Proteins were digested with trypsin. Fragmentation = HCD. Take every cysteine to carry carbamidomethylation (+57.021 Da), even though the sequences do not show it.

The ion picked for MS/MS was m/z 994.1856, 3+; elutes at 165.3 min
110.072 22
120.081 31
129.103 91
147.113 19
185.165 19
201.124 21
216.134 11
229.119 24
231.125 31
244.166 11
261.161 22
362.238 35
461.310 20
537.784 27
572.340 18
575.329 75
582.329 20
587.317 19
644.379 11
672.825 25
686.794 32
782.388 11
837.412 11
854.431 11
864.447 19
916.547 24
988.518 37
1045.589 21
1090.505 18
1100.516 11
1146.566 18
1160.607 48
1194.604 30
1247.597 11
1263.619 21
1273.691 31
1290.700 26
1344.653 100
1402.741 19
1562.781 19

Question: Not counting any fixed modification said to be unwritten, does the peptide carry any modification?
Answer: None.

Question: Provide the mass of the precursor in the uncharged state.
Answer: Subtract 1.00728 from the m/z and multiply the result by 3: 2979.535 Da.

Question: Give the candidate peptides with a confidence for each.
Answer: EVVKHPSVESVVQCEIDEDVIQVSKK
Match confidence: firm

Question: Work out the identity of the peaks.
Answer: Imm-H 110.072; y(1)-H2O 129.103; y(1) 147.113; a(2) 201.124; int. SK 216.134; b(2) 229.119; y(3) 362.238; y(4) 461.310; b(10)-H2O²⁺ 537.784; y(5)-NH3 572.340; b(5)-H2O 575.329; b(11)-H2O²⁺ 587.317; y(14)-NH3²⁺ 837.412; b(15)²⁺ 854.431; y(8) 916.547; y(17)²⁺ 988.518; y(9) 1045.589; b(19)²⁺ 1090.505; y(10) 1160.607; y(21)²⁺ 1194.604; y(11) 1273.691; b(12) 1290.700; b(24)-H2O²⁺ 1344.653; y(12) 1402.741; y(13) 1562.781

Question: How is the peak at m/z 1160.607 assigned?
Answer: The ion observed at m/z 1160.607 is y(10). It represents the last 10 residues (DEDVIQVSKK), charge 1+.